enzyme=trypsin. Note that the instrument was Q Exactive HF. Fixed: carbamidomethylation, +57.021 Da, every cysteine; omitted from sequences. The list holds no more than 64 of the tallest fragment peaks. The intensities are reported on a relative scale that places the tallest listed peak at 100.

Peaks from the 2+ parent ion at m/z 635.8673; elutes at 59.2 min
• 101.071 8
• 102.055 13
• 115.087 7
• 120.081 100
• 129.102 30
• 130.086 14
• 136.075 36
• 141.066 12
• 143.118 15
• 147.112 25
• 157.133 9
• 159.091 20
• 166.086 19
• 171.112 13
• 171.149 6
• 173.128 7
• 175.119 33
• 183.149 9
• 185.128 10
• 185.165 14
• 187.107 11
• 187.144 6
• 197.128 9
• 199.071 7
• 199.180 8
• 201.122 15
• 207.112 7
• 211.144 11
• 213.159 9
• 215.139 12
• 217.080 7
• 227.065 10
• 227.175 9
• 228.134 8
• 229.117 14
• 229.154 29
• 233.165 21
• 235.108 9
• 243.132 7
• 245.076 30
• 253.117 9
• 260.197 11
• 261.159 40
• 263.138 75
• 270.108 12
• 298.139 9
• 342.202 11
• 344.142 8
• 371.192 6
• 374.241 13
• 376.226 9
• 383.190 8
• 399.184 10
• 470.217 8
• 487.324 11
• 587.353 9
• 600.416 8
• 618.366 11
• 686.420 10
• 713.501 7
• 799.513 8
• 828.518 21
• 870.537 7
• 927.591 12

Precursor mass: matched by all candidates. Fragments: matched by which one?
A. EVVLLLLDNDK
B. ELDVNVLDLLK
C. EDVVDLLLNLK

Best fit: C
Compare the matched b and y ions: 2 for A, 3 for B and 10 for C.

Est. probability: 99%
Peak labels: y1-H2O at 129.102 | b2 at 245.076 | y1 at 147.112 | y7 at 828.518 | y1-NH3 at 130.086 | a1 at 102.055 | y3 at 374.241 | y8 at 927.591 | y4 at 487.324 | y2 at 260.197 | b2-H2O at 227.065 | b3 at 344.142 | y5 at 600.416 | y6 at 713.501 | a2 at 217.080